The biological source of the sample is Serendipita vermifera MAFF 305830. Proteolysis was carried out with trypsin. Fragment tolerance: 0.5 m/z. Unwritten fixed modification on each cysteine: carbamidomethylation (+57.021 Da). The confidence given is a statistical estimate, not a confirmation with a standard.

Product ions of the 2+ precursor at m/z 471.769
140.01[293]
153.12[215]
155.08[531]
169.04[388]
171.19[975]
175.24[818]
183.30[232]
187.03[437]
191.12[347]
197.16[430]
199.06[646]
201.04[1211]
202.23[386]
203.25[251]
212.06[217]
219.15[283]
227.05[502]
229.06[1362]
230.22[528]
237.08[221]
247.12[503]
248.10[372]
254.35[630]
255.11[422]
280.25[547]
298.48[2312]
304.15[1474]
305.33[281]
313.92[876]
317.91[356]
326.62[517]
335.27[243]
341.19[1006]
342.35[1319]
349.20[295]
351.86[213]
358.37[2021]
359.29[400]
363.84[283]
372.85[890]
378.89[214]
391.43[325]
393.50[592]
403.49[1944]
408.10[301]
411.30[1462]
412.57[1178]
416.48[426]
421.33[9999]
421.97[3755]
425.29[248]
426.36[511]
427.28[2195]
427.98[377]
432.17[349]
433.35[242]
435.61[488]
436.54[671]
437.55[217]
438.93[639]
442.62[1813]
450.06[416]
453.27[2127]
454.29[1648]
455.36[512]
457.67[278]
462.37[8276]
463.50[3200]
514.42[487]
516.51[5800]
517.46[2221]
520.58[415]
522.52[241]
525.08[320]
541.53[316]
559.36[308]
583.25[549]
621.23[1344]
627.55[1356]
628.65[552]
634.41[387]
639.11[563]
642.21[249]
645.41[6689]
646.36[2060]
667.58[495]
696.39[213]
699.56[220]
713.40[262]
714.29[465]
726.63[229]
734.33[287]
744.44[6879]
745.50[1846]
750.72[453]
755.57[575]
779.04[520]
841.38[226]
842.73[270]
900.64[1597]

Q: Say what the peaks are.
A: {"171.19": "a2", "175.24": "y1", "199.06": "b2", "280.25": "b3-H2O", "304.15": "y2", "372.85": "y6 2+", "403.49": "y3", "421.33": "y7 2+", "427.28": "b4", "462.37": "p-H2O 2+", "516.51": "y4", "517.46": "y4 iso1", "645.41": "y5", "646.36": "y5 iso1", "744.44": "y6", "745.50": "y6 iso1"}

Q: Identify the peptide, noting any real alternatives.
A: TPVELVER
Reliability: 99%

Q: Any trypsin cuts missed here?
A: No missed sites.